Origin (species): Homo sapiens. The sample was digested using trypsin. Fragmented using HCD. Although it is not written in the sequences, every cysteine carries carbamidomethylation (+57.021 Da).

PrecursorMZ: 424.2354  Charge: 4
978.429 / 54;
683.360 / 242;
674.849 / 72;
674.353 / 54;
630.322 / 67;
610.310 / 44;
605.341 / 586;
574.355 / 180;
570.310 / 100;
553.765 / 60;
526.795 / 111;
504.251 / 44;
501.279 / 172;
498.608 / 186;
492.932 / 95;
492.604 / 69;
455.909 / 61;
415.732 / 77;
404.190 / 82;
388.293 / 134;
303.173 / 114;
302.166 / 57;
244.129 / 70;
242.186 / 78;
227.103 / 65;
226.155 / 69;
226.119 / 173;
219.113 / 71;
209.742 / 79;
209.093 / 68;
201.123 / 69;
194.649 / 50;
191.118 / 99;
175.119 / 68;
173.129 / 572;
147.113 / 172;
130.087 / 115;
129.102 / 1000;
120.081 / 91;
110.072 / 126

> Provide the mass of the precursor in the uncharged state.
A neutral mass of 1692.912 Da follows from (m/z − 1.00728) × 4.

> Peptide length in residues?
Number of residues: 16.

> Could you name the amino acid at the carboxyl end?
The residue is lysine (K).

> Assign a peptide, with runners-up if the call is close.
SLKPESGGNHIADLKK
Confidence: 0.99

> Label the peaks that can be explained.
110.072 = imm H; 129.102 = y1-18; 130.087 = y1-17; 147.113 = y1; 173.129 = a2; 194.649 = y3^2; 201.123 = b2; 209.093 = int(PE-18); 226.155 = int(KP); 227.103 = int(PE); 242.186 = int(LK); 388.293 = y3; 455.909 = y13^3; 498.608 = y14^3; 504.251 = b10^2; 526.795 = y10^2; 570.310 = y11^2; 574.355 = y5; 674.353 = y13-18^2; 674.849 = y13-17^2; 683.360 = y13^2

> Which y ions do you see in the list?
y1, y3, y5, y10, y11, y13 and y14.